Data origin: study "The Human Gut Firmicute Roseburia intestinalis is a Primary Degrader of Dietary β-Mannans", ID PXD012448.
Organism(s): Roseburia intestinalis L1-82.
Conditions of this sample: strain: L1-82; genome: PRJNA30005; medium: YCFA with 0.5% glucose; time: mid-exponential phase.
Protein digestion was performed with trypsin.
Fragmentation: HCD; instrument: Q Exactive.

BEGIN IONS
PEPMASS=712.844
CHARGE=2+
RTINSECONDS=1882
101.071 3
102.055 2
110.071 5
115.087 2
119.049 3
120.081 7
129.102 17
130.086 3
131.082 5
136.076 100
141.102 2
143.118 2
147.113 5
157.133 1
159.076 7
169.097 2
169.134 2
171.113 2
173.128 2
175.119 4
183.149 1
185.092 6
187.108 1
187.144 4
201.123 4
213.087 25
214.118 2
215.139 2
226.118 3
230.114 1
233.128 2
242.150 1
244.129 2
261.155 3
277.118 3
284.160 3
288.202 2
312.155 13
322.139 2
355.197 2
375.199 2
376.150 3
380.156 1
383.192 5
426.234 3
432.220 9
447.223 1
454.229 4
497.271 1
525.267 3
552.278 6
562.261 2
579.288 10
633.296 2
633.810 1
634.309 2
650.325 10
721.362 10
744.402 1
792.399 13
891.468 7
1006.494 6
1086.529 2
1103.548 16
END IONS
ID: SAYPDVAAAFGNNK, confident, 99%
Modifications: none
Intensity explained: 83%
Cleavages seen: 12 of 13
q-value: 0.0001
From protein: VanW-like protein (vanW_2, C7G5X1)
Location: 50-63
Taxon: Roseburia intestinalis
Residues whose order the peaks leave open: S1-A2
Fragment assignments: 147.11 (y1) | 261.16 (y2) | 375.20 (y3) | 432.22 (y4) | 579.29 (y5) | 650.33 (y6) | 721.36 (y7) | 792.40 (y8) | 891.47 (y9) | 1006.49 (y10) | 1103.55 (y11) | 552.28 (y11++) | 633.81 (y12++) | 159.08 (b2) | 322.14 (b3) | 129.10 (y1-H2O) | 130.09 (y1-NH3) | 244.13 (y2-NH3) | 562.26 (y5-NH3) | 1086.53 (y11-NH3) | 131.08 (a2) | 143.12 (internal-VA-CO) | 171.11 (internal-VA) | 185.09 (internal-PD-CO) | 213.09 (internal-PD) | 214.12 (internal-AAA) | 242.15 (internal-VAA) | 312.16 (internal-PDV) | 376.15 (internal-YPD) | 383.19 (internal-PDVA) | 454.23 (internal-PDVAA) | 525.27 (internal-PDVAAA) | 120.08 (imm F) | 136.08 (imm Y) | 634.31 (y12++ M+1)